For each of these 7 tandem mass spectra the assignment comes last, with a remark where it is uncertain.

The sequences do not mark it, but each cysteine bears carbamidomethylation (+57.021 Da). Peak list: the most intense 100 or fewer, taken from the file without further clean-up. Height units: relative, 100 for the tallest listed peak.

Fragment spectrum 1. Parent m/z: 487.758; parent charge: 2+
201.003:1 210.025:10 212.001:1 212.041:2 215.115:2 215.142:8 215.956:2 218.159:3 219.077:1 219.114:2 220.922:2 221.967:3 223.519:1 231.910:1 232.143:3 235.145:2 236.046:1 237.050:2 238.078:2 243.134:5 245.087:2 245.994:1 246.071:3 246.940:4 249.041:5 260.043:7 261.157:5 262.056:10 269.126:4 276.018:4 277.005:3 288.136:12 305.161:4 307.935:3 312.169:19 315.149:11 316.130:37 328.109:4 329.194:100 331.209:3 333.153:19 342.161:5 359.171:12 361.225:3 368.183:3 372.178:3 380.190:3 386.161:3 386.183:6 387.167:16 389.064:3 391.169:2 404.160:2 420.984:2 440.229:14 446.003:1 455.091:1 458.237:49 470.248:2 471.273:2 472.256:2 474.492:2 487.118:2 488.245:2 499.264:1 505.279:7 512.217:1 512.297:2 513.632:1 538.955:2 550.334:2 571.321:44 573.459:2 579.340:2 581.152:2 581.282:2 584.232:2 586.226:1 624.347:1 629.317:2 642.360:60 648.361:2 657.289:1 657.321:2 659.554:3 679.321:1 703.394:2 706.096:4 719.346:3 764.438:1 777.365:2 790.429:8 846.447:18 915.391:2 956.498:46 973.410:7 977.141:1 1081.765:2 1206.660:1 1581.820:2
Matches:
- QGFAIEPGR (confident, 99%)
Intensity explained: 59%
Bond coverage: 6 of 8
Protein match: Bifunctional protein GAL10 (GAL10, P04397)
Observed mass: 973.501 Da
Peaks accounted for:
232.143,y2
329.194,y3
458.237,y4
571.321,y5
642.360,y6
846.447,y8
333.153,b3
215.115,y2-NH3
312.169,y3-NH3
440.229,y4-H2O
624.347,y6-H2O
315.149,b3-H2O
316.130,b3-NH3
386.183,b4-H2O
387.167,b4-NH3
499.264,b5-H2O
305.161,a3
219.114,int. FA
243.134,int. IE

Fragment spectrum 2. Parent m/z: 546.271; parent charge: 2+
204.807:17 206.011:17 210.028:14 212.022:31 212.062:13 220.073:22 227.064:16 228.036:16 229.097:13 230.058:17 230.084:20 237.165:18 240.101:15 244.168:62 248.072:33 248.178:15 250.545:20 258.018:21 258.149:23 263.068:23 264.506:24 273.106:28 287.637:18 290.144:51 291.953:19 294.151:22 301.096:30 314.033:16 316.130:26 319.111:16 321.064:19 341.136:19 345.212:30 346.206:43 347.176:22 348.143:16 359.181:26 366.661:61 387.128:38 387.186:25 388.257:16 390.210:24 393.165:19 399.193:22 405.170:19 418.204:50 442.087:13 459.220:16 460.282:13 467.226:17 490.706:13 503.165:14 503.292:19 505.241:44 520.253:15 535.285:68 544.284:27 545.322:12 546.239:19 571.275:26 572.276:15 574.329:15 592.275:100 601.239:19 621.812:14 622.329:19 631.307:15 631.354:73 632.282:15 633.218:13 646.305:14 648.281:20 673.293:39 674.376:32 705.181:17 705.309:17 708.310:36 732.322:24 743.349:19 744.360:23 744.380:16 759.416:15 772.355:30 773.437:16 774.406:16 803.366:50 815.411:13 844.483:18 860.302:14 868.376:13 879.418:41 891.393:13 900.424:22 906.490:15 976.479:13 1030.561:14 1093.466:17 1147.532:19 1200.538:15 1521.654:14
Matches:
- CSAVESITPK (fairly confident, 90%)
Intensity explained: 12%
Bond coverage: 5 of 9
Protein match: U2 snRNP component HSH155 (HSH155, P49955)
Observed mass: 1090.527 Da
Peaks accounted for:
244.168,y2
345.212,y3
674.376,y6
773.437,y7
844.483,y8
248.072,b2
319.111,b3
230.058,b2-H2O
301.096,b3-H2O
220.073,a2

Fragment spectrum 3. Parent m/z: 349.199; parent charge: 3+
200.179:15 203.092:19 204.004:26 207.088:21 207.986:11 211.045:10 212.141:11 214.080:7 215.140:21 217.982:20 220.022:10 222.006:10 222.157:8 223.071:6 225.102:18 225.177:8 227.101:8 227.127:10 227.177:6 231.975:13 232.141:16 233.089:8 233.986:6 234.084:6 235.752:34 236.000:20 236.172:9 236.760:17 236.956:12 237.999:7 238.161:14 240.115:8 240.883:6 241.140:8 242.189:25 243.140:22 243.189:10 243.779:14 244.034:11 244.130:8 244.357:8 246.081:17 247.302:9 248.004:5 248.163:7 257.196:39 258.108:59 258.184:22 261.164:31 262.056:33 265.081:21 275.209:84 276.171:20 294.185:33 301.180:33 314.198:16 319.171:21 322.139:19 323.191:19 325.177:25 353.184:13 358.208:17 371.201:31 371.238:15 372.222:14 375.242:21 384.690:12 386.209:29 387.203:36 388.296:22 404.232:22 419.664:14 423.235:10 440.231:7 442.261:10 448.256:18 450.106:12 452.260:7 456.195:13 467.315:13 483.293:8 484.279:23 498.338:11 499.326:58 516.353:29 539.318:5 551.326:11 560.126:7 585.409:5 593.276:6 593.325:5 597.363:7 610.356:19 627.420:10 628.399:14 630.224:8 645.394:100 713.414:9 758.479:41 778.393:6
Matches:
- KFQPPPGFK (fairly confident, 85%)
Intensity explained: 7%
Bond coverage: 4 of 8
Protein match: Small nuclear ribonucleoprotein-associated protein B (SMB1, P40018)
Observed mass: 1044.575 Da
Peaks accounted for:
294.185,y2
448.256,y4
276.171,b2
404.232,b3
387.203,b3-NH3

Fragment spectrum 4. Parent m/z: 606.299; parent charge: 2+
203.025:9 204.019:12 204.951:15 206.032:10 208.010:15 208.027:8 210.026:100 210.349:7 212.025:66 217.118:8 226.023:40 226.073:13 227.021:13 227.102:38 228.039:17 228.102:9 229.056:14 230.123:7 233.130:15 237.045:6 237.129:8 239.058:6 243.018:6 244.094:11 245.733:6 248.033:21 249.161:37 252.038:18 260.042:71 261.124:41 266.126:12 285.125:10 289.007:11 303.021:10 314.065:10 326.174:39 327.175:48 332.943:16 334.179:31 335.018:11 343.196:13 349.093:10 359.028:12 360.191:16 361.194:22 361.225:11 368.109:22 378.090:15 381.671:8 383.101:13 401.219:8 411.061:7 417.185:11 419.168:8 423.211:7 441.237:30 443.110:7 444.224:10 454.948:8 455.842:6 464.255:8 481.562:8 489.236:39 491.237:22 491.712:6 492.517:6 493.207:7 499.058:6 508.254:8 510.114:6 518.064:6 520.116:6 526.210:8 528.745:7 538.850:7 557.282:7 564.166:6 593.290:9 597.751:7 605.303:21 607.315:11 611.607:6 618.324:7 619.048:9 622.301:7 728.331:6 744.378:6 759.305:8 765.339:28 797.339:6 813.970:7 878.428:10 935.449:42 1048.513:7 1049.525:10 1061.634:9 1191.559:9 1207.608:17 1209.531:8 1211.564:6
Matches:
- YIGLGDESTTR (fairly confident, 90%)
Intensity explained: 13%
Bond coverage: 6 of 10
Protein match: RDS3 complex subunit 10 (YSF3, P0C074)
Observed mass: 1210.583 Da
Peaks accounted for:
464.255,y4
593.290,y5
765.339,y7
878.428,y8
935.449,y9
1048.513,y10
334.179,b3
360.191,y3-NH3
249.161,a2

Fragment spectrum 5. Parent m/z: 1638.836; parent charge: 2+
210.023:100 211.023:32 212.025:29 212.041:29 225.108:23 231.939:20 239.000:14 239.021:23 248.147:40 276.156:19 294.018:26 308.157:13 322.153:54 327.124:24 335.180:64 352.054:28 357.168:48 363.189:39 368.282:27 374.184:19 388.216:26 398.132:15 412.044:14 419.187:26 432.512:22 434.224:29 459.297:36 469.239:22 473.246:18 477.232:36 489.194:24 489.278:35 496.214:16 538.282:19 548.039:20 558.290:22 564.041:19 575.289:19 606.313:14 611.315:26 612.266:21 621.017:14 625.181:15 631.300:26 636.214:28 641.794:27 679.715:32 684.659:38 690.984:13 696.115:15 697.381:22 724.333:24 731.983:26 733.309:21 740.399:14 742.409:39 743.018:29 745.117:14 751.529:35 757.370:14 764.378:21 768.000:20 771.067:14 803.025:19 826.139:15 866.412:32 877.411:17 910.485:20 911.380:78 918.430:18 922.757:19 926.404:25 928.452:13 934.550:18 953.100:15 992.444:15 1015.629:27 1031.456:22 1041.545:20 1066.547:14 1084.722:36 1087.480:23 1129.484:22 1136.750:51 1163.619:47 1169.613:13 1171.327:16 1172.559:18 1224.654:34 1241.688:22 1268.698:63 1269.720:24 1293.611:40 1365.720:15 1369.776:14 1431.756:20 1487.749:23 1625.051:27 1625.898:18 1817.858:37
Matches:
- TSIANALAGELQVPFISISAPSVVSGMSGESEK (fairly confident, 90%)
Intensity explained: 16%
Bond coverage: 11 of 32
Protein match: Ribosome biogenesis ATPase RIX7 (RIX7, Q07844)
Observed mass: 3275.657 Da
Peaks accounted for:
276.156,y2
363.189,y3
911.380,y9
1293.611,y13
558.290,b6
742.409,b8
1041.545,b11
1169.613,b12
1268.698,b13
1365.720,b14
1625.898,b16
992.444,y10-H2O
469.239,b5-H2O

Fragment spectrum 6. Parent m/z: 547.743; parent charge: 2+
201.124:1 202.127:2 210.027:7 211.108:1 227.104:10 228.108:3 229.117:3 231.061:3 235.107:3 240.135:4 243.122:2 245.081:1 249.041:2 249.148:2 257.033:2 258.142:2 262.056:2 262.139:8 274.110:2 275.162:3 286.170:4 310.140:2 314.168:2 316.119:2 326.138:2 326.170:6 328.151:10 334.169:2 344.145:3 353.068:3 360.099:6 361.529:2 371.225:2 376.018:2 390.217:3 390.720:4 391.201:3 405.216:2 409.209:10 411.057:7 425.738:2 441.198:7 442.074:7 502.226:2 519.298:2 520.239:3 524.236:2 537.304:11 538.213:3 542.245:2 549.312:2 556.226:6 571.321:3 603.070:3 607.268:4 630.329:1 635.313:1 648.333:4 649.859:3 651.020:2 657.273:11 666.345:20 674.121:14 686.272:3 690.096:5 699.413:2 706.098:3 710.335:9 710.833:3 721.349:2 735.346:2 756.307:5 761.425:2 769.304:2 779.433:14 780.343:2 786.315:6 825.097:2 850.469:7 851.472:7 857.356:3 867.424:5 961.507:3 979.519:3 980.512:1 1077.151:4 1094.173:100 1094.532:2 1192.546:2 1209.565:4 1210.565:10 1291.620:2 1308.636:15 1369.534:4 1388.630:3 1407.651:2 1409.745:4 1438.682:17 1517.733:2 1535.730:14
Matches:
- EPVDPSCYK (leaning, 80%)
Observed mass: 1093.471 Da
Peaks accounted for:
769.304,y6
227.104,b2
326.170,b3
441.198,b4
520.239,b5-H2O
607.268,b6-H2O
228.108,b2 iso1

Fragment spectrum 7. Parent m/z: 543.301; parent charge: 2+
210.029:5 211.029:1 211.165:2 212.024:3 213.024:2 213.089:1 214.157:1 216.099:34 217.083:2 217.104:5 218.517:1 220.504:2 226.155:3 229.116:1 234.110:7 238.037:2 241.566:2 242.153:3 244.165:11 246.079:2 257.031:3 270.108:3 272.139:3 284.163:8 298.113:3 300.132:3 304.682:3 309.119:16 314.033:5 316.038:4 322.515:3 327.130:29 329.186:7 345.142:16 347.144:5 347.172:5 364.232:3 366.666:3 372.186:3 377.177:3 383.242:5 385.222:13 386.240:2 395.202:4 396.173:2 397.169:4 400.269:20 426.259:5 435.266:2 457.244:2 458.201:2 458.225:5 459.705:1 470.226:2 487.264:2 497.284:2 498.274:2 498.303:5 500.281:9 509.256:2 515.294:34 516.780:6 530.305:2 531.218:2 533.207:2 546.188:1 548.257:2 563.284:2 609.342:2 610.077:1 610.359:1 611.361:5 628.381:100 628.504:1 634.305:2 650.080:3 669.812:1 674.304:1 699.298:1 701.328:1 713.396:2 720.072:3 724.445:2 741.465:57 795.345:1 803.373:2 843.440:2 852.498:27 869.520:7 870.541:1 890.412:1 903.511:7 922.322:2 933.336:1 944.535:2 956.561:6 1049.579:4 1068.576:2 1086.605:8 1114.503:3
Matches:
- [+42.0106]-SSQIIDRPK (confident, 99%)
Intensity explained: 66%
Bond coverage: 7 of 8
Protein match: Small nuclear ribonucleoprotein Sm D2 (SMD2, Q06217)
Observed mass: 1084.587 Da
Peaks accounted for:
244.165,y2
400.269,y3
515.294,y4
628.381,y5
741.465,y6
869.520,y7
435.266,y7^2
956.561,y8
217.083,b2
345.142,b3
458.225,b4
226.155,y2-H2O
383.242,y3-NH3
497.284,y4-H2O
498.274,y4-NH3
611.361,y5-NH3
724.445,y6-NH3
852.498,y7-NH3
426.259,y7-H2O^2
327.130,b3-H2O
214.157,int. QI-CO
216.099,int. SQ
242.153,int. QI
272.139,int. DR
329.186,int. SQI
385.222,int. IDR
498.303,int. IIDR
217.104,int. SQ iso1

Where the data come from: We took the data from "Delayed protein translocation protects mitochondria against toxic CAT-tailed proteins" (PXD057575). Sample species: Saccharomyces cerevisiae. GFP-Trap magnetic bead immunoprecipitation of NS-mtGFP from yeast lysates, two-step on-bead trypsin digest, C18 stage tips; nano-LC (Acclaim PepMap C18, 50 cm, 360 min gradient) on Impact II Q-TOF, data-dependent MS/MS. Digest: trypsin. Data acquired on impact II. Processing: isotope clusters collapsed and converted to charge 1; other peaks left as measured.